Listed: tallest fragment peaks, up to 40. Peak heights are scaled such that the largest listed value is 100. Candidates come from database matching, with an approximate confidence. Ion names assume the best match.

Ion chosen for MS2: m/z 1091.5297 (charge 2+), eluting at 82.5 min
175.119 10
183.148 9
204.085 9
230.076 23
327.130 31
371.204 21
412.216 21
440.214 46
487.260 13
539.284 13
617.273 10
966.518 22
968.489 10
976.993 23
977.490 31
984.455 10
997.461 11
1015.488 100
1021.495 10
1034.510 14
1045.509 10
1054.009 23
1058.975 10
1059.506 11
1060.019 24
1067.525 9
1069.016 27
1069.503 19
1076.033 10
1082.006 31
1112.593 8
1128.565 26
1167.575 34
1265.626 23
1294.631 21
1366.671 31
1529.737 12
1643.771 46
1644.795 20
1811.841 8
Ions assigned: 371.204 = y3, 617.273 = y5, 1015.488 = y9, 1128.565 = y10, 1265.626 = y11, 1366.671 = y12, 1529.737 = y13, 1643.771 = y14, 976.993 = y17(2+), 230.076 = b2, 327.130 = b3, 440.214 = b4, 539.284 = b5, 1167.575 = b10, 1811.841 = b16, 997.461 = y9-H2O, 968.489 = y17-NH3(2+), 412.216 = a4, 977.490 = y17(2+) 13C
Ranked matches:
1. DNPLVNYTHLPTTVMDHSK, 99%
PTMs: none
Elemental formula: C95H148N26O31S
Theoretical neutral mass: 2181.0525 Da
Precursor mass error: -3.5 ppm
Share of listed intensity explained: 62%
Protein match: Sulfotransferase 1B1 (SULT1B1, O43704)
Protein positions: 235-253
Organism: Homo sapiens
Order taken from the database: D1-N2, P11-V14, M15-D16, H17-K19

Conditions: The sample was sourced from Homo sapiens. Recorded for this sample: material: colon mucosal biopsy (sigmoid colon); clinical group: healthy; treatment: snap frozen; time: 0 min before stabilization; method: label-free nanoLC-MS/MS, Q Exactive Plus, positive HCD. Proteolysis was carried out with trypsin. Frag. method: HCD.